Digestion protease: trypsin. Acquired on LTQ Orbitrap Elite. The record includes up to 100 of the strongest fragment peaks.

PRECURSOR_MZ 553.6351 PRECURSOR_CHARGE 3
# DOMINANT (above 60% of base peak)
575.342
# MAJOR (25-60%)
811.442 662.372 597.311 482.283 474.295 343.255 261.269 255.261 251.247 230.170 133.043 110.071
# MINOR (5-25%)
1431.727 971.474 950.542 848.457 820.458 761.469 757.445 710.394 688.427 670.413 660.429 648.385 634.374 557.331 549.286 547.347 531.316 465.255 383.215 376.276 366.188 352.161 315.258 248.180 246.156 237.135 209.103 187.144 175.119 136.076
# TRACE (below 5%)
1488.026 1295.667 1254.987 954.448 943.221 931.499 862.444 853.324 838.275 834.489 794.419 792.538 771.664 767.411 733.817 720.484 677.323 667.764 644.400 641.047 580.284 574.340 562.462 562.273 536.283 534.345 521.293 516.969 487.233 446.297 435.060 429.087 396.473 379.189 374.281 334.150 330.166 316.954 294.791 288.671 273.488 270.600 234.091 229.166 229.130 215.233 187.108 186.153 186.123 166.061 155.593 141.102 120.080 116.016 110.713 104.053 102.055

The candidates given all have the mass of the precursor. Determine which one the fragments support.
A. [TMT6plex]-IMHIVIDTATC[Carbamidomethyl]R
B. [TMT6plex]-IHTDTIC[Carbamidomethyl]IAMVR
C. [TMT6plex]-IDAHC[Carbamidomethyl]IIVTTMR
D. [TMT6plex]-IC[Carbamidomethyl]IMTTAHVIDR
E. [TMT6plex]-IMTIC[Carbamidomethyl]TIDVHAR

[TMT6plex]-IMTIC[Carbamidomethyl]TIDVHAR, listed as E. Match counts for b and y ions: 3 for A, 2 for B, 2 for C, 5 for D and 13 for E.

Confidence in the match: 0.99
Peak assignments:
  104.053 immonium M
  110.071 immonium H
  133.043 immonium C(cam)
  175.119 y1
  209.103 internal HA
  229.130 y2-NH3
  230.170 whole tag
  237.135 internal VH
  246.156 y2
  315.258 a1
  330.166 internal TID
  343.255 b1
  352.161 internal DVH
  366.188 y3-NH3
  383.215 y3
  446.297 a2
  465.255 y4-NH3
  474.295 b2
  482.283 y4
  547.347 a3
  557.331 b3-H2O
  575.342 b3
  580.284 y5-NH3
  597.311 y5
  660.429 a4
  670.413 b4-H2O
  688.427 b4
  710.394 y6
  794.419 y7-NH3
  811.442 y7
  820.458 a5
  848.457 b5
  931.499 b6-H2O
  954.448 y8-NH3
  971.474 y8